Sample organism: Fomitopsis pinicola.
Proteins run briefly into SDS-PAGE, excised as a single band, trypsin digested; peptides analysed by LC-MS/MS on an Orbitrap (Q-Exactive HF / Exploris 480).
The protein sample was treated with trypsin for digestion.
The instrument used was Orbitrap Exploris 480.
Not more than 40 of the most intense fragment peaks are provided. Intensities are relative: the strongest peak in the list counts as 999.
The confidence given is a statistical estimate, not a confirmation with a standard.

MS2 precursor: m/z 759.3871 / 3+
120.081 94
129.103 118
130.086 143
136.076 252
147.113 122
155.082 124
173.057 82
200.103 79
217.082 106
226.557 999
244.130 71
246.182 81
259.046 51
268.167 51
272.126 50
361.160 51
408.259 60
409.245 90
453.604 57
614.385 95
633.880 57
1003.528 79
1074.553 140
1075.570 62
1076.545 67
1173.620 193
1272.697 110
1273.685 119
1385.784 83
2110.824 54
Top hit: DGVSEGQFAIVVAEEMPEIKK (very likely)
Mods: none; Formula: C100H162N24O34S; Share of listed intensity explained: 37%; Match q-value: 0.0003; Measured neutral mass: 2275.139 Da
Peak identities:
1173.62,y10
130.09,y1-NH3
1074.55,y9
147.11,y1
129.10,y1-H2O
1272.70,y11
614.39,y5
120.08,immonium F
1385.78,y12
173.06,b2
1003.53,y8
244.13,a3
272.13,b3